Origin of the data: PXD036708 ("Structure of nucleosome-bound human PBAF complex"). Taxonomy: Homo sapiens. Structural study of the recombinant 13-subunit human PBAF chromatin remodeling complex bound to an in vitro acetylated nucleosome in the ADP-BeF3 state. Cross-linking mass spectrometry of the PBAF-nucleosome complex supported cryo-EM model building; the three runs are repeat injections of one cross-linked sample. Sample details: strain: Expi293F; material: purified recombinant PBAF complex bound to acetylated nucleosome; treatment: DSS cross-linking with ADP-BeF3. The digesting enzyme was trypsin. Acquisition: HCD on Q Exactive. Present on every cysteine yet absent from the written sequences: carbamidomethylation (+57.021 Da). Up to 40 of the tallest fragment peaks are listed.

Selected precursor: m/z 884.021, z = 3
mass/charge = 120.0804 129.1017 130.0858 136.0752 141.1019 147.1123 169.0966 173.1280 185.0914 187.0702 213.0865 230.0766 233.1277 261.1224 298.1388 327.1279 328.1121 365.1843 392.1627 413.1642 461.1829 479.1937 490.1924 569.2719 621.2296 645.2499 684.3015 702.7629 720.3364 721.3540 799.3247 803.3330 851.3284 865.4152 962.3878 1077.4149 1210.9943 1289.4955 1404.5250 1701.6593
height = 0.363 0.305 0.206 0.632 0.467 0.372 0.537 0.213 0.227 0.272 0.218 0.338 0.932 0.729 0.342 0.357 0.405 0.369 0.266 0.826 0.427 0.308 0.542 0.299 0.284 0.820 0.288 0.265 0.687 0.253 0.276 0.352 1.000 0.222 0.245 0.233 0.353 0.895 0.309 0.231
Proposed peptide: [Carbamyl]-GEPYMSIQPAEDPDDYDDGFSMK
Probability correct: 90%
Next best: none in contention
Calculated monoisotopic mass: 2649.0523 Da
Backbone bonds with an ion: 14 of 22
Source protein: SWI/SNF-related matrix-associated actin-dependent regulator of chromatin subfamily E member 1 (SMARCE1, Q969G3)
Location: 167-189
Species: Homo sapiens
Precursor neutral mass: 2649.041 Da
Peak assignments: imm F at 120.0804, y1-18 at 129.1017, y1-17 at 130.0858, imm Y at 136.0752, internal PA-28 at 141.1019, y1 at 147.1123, internal PA at 169.0966, internal DP-28 at 185.0914, internal DP at 213.0865, b2 at 230.0766, y2-17 at 261.1224, internal PAE at 298.1388, b3 at 327.1279, internal DPD at 328.1121, y3 at 365.1843, internal PYM at 392.1627, internal PAED at 413.1642, internal PYMS at 479.1937, b4 at 490.1924, y5 at 569.2719, b5 at 621.2296, y11^2+ at 645.2499, y6 at 684.3015, y12^2+ at 702.7629, internal PYMSIQ at 720.3364, y7 at 799.3247, b7-18 at 803.3330, y15^2+ at 851.3284, y8 at 962.3878, y9 at 1077.4149, y21^2+ at 1210.9943, y11 at 1289.4955, y12 at 1404.5250, y15 at 1701.6593